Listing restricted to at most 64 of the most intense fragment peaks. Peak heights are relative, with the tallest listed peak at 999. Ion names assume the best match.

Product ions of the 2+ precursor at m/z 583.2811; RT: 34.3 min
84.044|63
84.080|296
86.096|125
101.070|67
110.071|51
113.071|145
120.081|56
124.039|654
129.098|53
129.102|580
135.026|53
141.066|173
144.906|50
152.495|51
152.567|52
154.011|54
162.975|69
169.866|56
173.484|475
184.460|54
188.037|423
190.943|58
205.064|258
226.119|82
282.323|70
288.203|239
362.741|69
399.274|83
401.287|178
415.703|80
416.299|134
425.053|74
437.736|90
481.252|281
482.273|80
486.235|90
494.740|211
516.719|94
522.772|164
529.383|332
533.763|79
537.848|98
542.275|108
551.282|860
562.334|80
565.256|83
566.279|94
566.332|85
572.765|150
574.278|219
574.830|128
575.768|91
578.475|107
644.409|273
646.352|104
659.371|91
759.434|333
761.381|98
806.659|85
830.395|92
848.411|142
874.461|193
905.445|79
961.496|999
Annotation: 288.203 = y2 +RL, 401.287 = y3 +I, 529.383 = y4 +K, 644.409 = y5 +D, 759.434 = y6 +D, 874.461 = y7 +D, 437.736 = y7 2+, 961.496 = y8 +S, 481.252 = y8 2+, 205.064 = b2 +GM[Oxidation], 141.066 = b2-CH4SO, 551.282 = parent-CH4SO 2+, 574.278 = parent-H2O 2+, 84.080 = K-NH3 immonium, 86.096 = L/I immonium
Peptide call: GM[Oxidation]SDDDKIRL
Certainty: 0.99
Precursor error: +2.7 ppm | Precursor neutral mass: 1164.548 Da

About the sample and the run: The specimen is from Homo sapiens. Enzyme: none (no digestion step). Instrument used: Orbitrap Fusion. Fragmentation used: HCD.